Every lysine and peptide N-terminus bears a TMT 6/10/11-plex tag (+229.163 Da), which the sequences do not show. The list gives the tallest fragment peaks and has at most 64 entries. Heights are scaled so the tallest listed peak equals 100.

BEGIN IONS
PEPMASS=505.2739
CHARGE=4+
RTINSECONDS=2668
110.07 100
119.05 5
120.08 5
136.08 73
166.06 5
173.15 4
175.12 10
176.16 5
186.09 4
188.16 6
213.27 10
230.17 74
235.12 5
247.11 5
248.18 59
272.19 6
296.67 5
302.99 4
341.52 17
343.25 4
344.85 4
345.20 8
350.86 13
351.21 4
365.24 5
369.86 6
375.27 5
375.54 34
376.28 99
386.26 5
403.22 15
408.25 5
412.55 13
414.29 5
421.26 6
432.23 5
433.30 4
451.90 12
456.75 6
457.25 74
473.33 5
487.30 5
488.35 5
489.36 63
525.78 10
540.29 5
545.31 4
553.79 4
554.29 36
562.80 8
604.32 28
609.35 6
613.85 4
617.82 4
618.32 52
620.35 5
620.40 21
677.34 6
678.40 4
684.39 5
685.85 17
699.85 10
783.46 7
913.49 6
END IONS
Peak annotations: 376.28 = y1 +K, 489.36 = y2 +I, 620.40 = y3 +M, 783.46 = y4 +Y, 345.20 = b1 +D, 432.23 = b2 +S, 545.31 = b3 +I, 351.21 = b4++ +R, 913.49 = b6 +PD, 457.25 = b6++, 525.78 = b7++ +H, 350.86 = b7+++, 554.29 = b8++ +G, 369.86 = b8+++, 618.32 = b9++ +Q, 412.55 = b9+++, 699.85 = b10++ +Y, 684.39 = b4-NH3, 186.09 = int(GQ), 110.07 = H immonium, 136.08 = Y immonium, 230.17 = tag ion
First choice: DSIRPDHGQYMIK - 99%
Molecular formula: C83[13C]8H146N22[15N]2O25S
Monoisotopic mass: 2017.0821 Da
Error: -7.7 ppm
Share of listed intensity explained: 65%
From protein: Titin (TTN, A0A5F5PKC5)
Residues the ladder does not order: P5-D6

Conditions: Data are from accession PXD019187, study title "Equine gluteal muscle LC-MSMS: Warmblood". Organism of origin: Equus caballus. The sample: strain: Warmblood; material: gluteus medius muscle; mixed groups: myofibrillar myopathy and control horses in one TMT10 set; extract: RIPA buffer protein extract, tryptic peptides. Digested with trypsin. The experiment used Q Exactive HF as its mass spectrometer.